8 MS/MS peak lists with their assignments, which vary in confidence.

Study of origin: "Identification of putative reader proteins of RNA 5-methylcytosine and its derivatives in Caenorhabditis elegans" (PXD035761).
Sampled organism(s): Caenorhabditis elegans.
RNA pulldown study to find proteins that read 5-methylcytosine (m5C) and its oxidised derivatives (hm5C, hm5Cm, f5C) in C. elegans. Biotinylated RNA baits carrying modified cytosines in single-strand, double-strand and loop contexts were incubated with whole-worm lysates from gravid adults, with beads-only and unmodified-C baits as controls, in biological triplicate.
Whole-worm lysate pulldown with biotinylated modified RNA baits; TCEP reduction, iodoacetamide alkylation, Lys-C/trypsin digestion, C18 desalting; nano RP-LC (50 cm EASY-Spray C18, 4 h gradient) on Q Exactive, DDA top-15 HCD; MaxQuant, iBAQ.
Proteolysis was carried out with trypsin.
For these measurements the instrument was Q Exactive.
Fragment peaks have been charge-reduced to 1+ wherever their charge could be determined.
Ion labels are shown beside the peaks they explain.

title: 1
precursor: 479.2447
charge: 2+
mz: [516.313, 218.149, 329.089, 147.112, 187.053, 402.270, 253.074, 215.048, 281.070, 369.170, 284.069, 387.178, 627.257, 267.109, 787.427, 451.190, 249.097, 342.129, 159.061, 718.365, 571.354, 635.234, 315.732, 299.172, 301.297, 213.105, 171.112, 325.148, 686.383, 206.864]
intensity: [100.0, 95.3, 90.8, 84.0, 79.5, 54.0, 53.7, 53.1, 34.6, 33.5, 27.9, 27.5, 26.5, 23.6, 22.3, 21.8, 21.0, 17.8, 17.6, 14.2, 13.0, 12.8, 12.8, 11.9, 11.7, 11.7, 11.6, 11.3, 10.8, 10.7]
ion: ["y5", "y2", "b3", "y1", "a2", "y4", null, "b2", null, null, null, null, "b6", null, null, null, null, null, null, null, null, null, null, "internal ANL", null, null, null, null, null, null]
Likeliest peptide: C[+39.9949]ANLNALAK (75%)

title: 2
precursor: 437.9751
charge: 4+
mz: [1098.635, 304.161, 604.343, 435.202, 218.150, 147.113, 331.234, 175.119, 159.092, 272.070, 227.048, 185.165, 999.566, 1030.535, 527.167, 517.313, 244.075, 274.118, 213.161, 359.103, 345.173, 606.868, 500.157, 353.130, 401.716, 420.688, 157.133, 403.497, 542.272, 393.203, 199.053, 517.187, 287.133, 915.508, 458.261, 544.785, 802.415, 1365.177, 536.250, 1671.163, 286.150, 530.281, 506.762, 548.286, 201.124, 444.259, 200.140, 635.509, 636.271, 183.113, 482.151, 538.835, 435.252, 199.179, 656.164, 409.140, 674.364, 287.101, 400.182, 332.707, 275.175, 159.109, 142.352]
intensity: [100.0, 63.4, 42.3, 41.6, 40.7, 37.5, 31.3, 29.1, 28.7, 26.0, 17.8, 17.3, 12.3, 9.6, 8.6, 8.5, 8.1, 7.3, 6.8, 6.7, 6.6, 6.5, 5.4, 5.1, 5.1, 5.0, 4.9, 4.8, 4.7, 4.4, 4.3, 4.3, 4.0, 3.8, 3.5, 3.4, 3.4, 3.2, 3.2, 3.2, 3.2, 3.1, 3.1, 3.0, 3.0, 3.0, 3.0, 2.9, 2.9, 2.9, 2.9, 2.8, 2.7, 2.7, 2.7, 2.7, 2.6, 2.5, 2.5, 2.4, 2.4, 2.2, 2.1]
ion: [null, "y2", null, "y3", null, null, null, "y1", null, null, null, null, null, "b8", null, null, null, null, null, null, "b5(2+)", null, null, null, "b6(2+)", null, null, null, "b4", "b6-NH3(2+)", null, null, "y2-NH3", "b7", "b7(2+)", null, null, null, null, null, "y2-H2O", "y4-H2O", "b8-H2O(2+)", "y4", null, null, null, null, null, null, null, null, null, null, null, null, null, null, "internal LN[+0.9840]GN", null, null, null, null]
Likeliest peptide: KFEHFLLN[+0.9840]GNLMER (90%)

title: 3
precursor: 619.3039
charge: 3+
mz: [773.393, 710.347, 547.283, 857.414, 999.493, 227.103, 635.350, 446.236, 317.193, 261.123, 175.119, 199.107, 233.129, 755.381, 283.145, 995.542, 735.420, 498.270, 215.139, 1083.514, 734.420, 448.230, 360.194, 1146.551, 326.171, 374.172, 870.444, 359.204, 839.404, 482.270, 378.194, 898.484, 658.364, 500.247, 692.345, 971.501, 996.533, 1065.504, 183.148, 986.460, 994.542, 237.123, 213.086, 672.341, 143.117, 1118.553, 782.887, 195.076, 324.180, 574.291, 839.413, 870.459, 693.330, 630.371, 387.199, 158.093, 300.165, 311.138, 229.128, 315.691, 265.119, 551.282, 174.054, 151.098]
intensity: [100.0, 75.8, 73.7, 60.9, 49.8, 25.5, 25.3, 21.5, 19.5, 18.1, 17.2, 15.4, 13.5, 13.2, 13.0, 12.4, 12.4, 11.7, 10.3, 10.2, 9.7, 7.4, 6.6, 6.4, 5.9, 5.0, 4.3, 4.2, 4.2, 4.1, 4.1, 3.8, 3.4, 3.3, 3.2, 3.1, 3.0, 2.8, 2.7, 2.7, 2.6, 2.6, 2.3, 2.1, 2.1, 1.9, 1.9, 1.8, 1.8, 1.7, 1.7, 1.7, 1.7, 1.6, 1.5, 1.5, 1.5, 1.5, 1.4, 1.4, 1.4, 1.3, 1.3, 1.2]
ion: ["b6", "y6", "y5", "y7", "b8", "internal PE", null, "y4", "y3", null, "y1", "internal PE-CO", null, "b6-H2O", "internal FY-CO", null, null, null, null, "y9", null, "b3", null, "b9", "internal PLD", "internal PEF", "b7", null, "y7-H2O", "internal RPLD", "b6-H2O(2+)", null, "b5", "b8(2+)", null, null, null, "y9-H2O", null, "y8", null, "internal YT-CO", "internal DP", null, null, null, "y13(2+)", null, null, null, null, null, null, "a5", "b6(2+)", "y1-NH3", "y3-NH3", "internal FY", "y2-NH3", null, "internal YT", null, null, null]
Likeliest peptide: TW[+3.9949]RPLDPEFYTEAAR (85%)

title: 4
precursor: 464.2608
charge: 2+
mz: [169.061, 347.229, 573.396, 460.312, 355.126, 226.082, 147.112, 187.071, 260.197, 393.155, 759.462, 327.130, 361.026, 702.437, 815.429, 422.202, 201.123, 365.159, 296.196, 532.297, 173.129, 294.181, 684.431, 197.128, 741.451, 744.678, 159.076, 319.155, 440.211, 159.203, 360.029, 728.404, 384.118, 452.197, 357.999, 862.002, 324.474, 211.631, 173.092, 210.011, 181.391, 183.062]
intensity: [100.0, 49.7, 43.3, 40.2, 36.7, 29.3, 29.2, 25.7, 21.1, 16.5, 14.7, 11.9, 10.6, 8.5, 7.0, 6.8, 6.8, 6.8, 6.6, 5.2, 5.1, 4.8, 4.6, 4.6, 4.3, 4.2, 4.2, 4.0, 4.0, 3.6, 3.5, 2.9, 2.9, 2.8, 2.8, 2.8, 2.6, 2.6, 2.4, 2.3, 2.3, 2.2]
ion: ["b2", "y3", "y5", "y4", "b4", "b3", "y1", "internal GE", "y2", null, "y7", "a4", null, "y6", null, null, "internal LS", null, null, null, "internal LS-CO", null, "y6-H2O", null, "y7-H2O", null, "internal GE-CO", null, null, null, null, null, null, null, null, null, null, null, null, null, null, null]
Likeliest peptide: AN[-17.0265]GEILSIK (75%)

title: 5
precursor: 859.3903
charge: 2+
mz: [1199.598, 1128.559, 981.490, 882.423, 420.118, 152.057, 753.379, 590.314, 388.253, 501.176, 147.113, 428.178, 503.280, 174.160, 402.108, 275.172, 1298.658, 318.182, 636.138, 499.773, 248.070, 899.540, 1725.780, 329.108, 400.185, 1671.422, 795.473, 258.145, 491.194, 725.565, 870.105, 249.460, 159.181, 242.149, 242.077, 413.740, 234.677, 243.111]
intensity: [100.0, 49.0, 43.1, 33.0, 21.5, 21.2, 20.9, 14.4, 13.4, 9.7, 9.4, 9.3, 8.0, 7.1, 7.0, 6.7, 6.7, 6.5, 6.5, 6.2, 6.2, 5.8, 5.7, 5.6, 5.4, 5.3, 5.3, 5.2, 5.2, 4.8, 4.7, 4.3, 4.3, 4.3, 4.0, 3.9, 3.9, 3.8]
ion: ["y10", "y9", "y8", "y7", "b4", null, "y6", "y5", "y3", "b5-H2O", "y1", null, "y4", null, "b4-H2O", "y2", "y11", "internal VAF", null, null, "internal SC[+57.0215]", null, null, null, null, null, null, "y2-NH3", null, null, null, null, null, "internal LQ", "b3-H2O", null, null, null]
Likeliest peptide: N[+0.9840]GSC[+57.0215]VAFVEYSDLQK (90%)

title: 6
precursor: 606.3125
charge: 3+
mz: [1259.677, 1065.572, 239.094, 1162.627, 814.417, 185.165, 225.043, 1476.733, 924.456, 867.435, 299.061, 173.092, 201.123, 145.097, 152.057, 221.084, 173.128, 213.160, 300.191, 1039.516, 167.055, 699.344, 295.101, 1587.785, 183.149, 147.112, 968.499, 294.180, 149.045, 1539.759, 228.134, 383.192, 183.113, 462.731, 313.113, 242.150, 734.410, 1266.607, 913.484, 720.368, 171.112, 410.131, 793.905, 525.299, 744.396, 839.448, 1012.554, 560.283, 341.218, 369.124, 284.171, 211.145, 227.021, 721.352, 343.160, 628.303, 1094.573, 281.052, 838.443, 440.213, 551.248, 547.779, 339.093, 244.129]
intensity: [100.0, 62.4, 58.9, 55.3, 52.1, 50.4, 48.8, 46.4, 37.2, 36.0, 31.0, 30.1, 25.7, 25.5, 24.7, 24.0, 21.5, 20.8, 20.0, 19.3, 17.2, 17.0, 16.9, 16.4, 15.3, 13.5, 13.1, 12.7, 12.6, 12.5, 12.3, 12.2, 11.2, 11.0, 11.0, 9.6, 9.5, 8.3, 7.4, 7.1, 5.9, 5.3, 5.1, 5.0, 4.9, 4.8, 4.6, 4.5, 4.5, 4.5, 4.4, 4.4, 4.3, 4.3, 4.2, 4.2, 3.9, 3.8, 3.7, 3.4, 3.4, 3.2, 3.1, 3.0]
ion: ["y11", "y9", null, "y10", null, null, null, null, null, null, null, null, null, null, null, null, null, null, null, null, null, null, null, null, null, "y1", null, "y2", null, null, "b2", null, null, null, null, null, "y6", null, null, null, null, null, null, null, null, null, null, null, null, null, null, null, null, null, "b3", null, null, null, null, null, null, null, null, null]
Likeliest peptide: INN[+0.9840]GSAPPPPHPLTEFK (50%)

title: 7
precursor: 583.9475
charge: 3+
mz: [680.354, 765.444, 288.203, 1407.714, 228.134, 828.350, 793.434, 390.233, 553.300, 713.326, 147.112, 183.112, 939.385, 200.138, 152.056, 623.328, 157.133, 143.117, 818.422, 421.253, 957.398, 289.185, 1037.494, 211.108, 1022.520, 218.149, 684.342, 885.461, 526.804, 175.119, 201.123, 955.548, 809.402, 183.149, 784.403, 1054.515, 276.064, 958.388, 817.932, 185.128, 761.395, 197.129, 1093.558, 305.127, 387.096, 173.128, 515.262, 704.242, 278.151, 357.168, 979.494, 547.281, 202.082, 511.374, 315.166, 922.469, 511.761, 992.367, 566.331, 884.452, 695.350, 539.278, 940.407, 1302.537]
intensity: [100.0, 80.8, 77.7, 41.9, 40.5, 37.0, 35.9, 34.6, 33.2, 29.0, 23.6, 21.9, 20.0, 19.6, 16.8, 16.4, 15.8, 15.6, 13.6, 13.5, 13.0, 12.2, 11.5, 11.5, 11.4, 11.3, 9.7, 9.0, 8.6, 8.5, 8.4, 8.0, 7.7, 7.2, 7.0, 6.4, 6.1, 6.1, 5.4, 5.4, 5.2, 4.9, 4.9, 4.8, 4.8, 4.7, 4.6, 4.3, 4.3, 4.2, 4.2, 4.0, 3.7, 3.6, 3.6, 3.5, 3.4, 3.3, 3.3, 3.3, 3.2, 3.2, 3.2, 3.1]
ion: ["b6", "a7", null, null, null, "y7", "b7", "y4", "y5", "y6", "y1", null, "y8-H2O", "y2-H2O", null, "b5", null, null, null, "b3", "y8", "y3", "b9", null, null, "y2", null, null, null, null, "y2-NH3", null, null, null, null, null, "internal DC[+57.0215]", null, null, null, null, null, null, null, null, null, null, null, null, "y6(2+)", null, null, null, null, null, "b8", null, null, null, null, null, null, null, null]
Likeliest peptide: LLH[+57.0215]MAGIEDC[+57.0215]YTAAK (60%) or [+57.0215]-LLHMAGIEDC[+57.0215]YTAAK (10%)

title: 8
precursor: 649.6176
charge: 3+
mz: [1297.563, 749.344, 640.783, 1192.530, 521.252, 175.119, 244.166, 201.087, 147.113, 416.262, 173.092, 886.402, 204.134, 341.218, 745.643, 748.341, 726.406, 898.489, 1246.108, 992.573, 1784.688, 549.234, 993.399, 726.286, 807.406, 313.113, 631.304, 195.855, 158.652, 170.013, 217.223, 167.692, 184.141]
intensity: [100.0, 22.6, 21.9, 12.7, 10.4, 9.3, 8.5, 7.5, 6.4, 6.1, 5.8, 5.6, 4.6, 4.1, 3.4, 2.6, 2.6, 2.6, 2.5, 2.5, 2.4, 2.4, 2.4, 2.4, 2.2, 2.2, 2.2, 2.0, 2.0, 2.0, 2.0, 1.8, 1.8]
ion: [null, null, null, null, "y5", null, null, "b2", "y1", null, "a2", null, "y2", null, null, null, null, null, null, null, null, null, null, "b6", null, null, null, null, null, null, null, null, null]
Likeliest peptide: AEEC[+57.0215]HVLENNTETTN[+0.9840]GK (65%) or AEEC[+57.0215]HVLEN[+0.9840]NTETTNGK (5%)